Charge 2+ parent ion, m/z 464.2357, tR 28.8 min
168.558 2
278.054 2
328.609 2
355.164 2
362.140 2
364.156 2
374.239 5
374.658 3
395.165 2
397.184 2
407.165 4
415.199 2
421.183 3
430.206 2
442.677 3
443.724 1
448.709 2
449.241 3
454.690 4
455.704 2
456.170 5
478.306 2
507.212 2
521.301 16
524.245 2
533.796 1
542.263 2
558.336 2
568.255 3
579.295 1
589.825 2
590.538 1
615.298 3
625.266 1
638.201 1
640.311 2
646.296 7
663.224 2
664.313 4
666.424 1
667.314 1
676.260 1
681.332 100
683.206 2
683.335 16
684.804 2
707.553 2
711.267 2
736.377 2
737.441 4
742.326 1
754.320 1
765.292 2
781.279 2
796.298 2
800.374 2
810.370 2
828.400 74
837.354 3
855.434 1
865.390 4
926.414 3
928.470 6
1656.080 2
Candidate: VFC[Carbamidomethyl]FLGGK - almost certain
PTMs: carbamidomethylation on C3; Molecular formula: C44H66N10O10S; Error: -12.5 ppm; Share of listed intensity explained: 60%; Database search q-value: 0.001; Protein match: tyrosinase (PDIGIT_LOCUS11558, A0A9W4ULZ7); Protein positions: 602-609; Species: Periconia digitata; Observed mass: 926.457 Da
Peak identities: {"y4": 374.239, "b3": 407.165, "int. C[Carbamidomethyl]FL": 421.183, "y5": 521.301, "int. FC[Carbamidomethyl]FL": 568.255, "y6-NH3": 664.313, "b5": 667.314, "y6": 681.332, "y7": 828.400}

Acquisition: The biological source of the sample is Periconia digitata. Recorded for this sample: strain: Y3 (CNCM I-4278); material: mycelium. The protein sample was treated with trypsin for digestion. Acquisition was done on timsTOF Pro.